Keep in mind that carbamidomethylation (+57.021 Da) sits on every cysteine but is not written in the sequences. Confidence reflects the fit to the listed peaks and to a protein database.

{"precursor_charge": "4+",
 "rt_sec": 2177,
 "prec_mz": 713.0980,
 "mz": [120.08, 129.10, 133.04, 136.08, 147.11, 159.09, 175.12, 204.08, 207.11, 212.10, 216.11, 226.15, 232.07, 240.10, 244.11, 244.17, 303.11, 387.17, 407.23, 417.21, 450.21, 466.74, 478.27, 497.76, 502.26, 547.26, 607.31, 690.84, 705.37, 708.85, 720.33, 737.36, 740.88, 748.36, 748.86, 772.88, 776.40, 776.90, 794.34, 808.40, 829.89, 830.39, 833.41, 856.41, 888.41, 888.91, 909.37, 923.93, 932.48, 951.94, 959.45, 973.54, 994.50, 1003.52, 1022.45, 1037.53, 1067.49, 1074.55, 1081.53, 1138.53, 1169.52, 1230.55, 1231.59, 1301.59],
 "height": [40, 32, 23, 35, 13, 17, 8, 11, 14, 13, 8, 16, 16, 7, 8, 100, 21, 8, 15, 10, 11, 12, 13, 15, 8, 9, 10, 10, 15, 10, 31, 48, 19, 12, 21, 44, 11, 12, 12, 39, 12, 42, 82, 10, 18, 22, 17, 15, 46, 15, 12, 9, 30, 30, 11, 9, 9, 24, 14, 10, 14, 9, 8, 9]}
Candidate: KEGGQYGLVAACAAGGQGHAM[+15.9949]IVEAYPK (99%)
Modified residues: oxidation on M21; Chemical formula: C123H193N35O39S2; Monoisotopic mass: 2848.3636 Da; Cleavages seen: 15 of 27; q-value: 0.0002; Species: Homo sapiens; Observed mass: 2848.363 Da; Order not fixed by the main ion series: K1-G7, G16-H19, A20-V23
Explained peaks:
  129.10 y1-H2O
  133.04 imm. C(cam)
  136.08 imm. Y
  147.11 y1
  204.08 int. AC-CO
  226.15 y2-H2O
  232.07 int. AC
  244.17 y2
  303.11 int. AAC
  407.23 y3
  417.21 b8^2
  466.74 b9^2
  478.27 y4
  502.26 b10^2
  607.31 y5
  708.85 y13^2
  720.33 b7
  737.36 y14^2
  740.88 y15-CH4SO^2
  748.36 b23^3
  772.88 y15^2
  776.40 y16-CH4SO^2
  776.90 y16-CH4SO^2 isotope
  808.40 y16^2
  833.41 b8
  856.41 y17-CH4SO^2
  888.41 y17^2
  888.91 y17^2 isotope
  923.93 y18^2
  932.48 b9
  959.45 y19^2
  1003.52 b10
  1037.53 y9
  1074.55 b11

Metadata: Species sampled: Homo sapiens. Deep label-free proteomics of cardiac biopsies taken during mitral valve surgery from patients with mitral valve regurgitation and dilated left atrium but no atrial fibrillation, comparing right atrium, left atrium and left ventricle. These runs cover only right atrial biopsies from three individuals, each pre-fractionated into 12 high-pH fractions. Protein digestion was performed with trypsin. The spectra come from Q Exactive, and fragmentation was by HCD.